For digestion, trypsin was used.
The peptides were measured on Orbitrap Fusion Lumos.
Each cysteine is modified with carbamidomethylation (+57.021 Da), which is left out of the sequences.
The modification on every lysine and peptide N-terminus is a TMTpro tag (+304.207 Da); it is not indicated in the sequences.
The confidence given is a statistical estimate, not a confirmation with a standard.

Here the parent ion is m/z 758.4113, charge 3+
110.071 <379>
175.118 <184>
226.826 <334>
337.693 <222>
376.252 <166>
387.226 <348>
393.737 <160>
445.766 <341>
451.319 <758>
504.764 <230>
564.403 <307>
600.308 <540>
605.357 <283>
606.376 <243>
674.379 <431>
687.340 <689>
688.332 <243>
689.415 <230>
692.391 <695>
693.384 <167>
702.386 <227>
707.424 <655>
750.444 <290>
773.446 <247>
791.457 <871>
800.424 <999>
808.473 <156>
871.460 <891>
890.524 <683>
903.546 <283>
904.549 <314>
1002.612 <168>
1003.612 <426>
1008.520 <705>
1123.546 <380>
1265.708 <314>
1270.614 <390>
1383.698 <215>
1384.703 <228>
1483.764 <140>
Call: ATGASVVLFDHALSPAQER, confident, 99%
Formula: C94[13C]7H162N26[15N]2O31
Calculated mass: 2272.2136 Da
Matched intensity: 64%
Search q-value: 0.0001
Order not shown by the fragments: T2-A4, P15-E18
Peak annotations: 800.42 -> y7, 871.46 -> y8, 791.46 -> b6, 1008.52 -> y9, 692.39 -> b5, 687.34 -> y6, 890.52 -> b7, 600.31 -> y5, 674.38 -> b5-H2O, 1003.61 -> b8, 1270.61 -> y11, 1123.55 -> y10, 110.07 -> H immonium, 1265.71 -> b10, 605.36 -> b4, 773.45 -> b6-H2O, 504.76 -> y9++, 1384.70 -> y12 M+1, 1383.70 -> y12, 175.12 -> y1, 376.25 -> b1
Probable second peptide in the scan: STLTPVVISNM[Oxidation]DEIK, charge 3, m/z 757.76; its peaks: 451.32 -> y1, 564.40 -> y2, 606.38 -> b3, 707.42 -> b4, 808.47 -> y4, 903.55 -> b6, 1002.61 -> b7